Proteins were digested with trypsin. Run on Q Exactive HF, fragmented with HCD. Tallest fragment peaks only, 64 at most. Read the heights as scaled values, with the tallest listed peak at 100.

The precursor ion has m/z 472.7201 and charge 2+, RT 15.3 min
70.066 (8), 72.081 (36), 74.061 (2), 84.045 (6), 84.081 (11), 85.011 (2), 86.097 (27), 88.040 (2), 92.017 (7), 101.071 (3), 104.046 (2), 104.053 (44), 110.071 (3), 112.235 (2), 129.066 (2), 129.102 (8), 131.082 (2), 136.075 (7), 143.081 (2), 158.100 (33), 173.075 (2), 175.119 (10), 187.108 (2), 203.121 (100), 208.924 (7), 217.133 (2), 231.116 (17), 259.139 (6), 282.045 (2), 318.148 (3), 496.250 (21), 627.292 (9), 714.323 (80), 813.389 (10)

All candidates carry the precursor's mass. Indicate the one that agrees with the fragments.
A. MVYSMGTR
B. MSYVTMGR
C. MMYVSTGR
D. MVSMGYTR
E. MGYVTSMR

Answer: D (MVSMGYTR). Match counts for b and y ions: 4 for A, 2 for B, 2 for C, 7 for D and 2 for E.

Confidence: very strong, 99%
Marked peaks: 203.121 [a_2], 714.323 [y_6], 104.053 [M immonium], 72.081 [V immonium], 496.250 [y_4], 231.116 [b_2], 175.119 [y_1], 813.389 [y_7], 627.292 [y_5], 136.075 [Y immonium], 259.139 [y_2-NH3], 318.148 [b_3], 187.108 [internal VS], 74.061 [T immonium]